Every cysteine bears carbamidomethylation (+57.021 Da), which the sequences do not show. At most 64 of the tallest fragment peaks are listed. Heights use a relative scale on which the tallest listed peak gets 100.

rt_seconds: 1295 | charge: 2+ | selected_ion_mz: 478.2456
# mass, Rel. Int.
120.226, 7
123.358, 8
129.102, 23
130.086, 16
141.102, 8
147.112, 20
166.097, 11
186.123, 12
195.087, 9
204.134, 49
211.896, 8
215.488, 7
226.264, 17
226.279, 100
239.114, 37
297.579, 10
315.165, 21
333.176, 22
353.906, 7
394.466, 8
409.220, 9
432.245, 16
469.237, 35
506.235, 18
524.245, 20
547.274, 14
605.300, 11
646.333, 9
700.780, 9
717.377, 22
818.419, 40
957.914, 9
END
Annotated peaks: 147.112 y(1); 204.134 y(2); 333.176 y(3); 432.245 y(4); 547.274 y(5); 646.333 y(6); 717.377 y(7); 818.419 y(8); 239.114 b(2); 409.220 b(4); 524.245 b(5); 129.102 y(1)-H2O; 130.086 y(1)-NH3; 186.123 y(2)-H2O; 315.165 y(3)-H2O; 506.235 b(5)-H2O; 605.300 b(6)-H2O; 469.237 precursor-H2O²⁺
Best candidate: HTAVDVEGK
P(correct): 0.99
Also possible: nothing close
Formula: C40H66N12O15
Calculated mass: 954.4771 Da
Matched intensity: 65%
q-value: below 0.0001
Protein: glutamate--tRNA ligase (CHLRE_11g467547v5, A8JF35)
Protein's organism: Chlamydomonas reinhardtii

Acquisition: Organisms in this study: Synechocystis sp. PCC 6803 and Chlamydomonas reinhardtii. The sample: extract: co-immunoprecipitation eluate, in-gel trypsin digest. Digested with trypsin. Fragmentation: HCD.